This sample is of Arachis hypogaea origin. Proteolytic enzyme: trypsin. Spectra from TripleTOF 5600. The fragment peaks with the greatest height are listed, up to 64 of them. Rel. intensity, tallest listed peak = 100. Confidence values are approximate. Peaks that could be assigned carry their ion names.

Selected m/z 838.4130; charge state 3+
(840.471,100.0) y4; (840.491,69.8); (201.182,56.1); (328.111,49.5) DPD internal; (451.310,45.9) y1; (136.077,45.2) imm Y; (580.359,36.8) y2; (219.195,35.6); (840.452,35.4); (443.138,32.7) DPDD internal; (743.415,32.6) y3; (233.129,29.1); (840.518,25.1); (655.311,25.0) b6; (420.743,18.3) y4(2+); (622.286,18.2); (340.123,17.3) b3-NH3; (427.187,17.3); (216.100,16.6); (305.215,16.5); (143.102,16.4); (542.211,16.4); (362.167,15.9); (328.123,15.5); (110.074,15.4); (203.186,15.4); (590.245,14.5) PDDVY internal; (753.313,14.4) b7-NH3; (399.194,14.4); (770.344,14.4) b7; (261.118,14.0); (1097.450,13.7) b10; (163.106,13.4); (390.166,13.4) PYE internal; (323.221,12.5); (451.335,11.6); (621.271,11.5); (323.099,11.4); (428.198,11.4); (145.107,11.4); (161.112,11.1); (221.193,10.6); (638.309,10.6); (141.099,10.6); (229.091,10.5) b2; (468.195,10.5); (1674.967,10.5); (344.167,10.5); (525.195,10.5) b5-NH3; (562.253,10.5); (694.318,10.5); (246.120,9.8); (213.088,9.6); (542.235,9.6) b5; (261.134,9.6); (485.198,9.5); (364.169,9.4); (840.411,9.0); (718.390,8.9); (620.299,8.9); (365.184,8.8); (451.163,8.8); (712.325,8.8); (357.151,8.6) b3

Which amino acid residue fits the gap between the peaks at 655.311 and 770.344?
The gap amounts to 115.033; the matching residue is aspartate (D) at residue mass 115.027.

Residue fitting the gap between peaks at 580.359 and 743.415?
Gap: 163.056 | Match: tyrosine (Y) | Residue mass: 163.063

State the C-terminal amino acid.
K, that is, lysine.

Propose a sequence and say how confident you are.
NNQQGIDPDDVYSQVPYEK[iTRAQ8plex] (confidence 99%)

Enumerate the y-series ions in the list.
y1, y2, y3 and y4.

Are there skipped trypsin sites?
No, none.

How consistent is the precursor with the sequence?
The m/z should be 838.4081 in theory, so the error is +5.8 ppm.

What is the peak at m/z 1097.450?
m/z 1097.450: b10, the first 10 residues (NNQQGIDPDD), charge 1+.